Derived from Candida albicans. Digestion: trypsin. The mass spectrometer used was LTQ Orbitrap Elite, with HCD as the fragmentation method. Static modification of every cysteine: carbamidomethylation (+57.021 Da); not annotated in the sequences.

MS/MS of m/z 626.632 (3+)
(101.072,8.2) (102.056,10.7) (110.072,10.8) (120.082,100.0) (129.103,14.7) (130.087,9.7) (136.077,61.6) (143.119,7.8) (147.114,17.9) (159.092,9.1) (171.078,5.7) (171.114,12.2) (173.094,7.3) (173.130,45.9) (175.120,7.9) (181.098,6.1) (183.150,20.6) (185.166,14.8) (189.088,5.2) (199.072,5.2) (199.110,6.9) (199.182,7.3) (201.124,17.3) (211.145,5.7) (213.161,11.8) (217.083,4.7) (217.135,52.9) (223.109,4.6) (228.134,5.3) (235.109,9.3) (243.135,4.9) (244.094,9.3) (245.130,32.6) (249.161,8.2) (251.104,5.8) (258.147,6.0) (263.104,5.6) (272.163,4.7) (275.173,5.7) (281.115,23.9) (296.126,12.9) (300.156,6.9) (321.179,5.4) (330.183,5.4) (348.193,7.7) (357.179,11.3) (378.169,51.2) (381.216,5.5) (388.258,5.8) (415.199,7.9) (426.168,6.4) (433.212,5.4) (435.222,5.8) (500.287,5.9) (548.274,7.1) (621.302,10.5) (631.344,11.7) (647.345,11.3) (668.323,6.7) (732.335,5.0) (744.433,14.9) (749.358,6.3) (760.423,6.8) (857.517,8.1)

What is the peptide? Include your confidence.
SIFDYIENFQWNSSK, probability 0.99

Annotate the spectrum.
imm. F (120.082); imm. Y (136.077); a2 (173.130); y1 (147.114); b2 (201.124); y1-H2O (129.103); internal IEN (357.179); imm. E (102.056); y5 (621.302); y1-NH3 (130.087); imm. W (159.092); imm. Q (101.072); b3 (348.193); internal FDY (426.168); y6 (749.358); y4 (435.222); y3 (321.179); b3-H2O (330.183); y6-NH3 (732.335)
Probable co-eluting peptide: ESPIPTFSYLINELQK/3 at m/z 627.00, with b2 (217.083); y2 (275.173); y3 (388.258); y5 (631.344); y6 (744.433); y7 (857.517)